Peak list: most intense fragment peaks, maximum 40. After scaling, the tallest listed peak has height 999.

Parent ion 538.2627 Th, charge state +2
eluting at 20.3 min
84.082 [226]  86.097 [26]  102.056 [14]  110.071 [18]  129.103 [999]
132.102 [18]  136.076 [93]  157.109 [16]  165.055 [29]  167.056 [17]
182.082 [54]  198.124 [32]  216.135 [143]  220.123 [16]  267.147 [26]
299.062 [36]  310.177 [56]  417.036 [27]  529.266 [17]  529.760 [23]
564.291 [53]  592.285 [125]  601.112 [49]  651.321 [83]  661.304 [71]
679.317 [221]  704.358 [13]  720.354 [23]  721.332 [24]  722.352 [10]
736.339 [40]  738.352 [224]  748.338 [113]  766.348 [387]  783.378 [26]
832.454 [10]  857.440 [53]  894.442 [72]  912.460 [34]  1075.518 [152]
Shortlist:
1. RQSGYSSKY (98%)
Intensity explained: 53%
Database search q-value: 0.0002
Ions assigned: b7 = 766.348, Imm-K-NH3 = 84.082, a7 = 738.352, b6 = 679.317, parent = 1075.518, b5 = 592.285, b7-H2O = 748.338, Imm-Y = 136.076, a6 = 651.321, b8 = 894.442, b6-H2O = 661.304, y2 = 310.177, y1 = 182.082, a5 = 564.291

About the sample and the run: Organism(s): Homo sapiens. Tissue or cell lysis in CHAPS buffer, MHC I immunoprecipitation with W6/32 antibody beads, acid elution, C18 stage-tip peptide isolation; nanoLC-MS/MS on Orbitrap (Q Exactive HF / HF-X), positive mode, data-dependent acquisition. Recorded for this sample: extract: MHC class I immunoprecipitated peptides. Which protease was used? None; the peptides were measured undigested.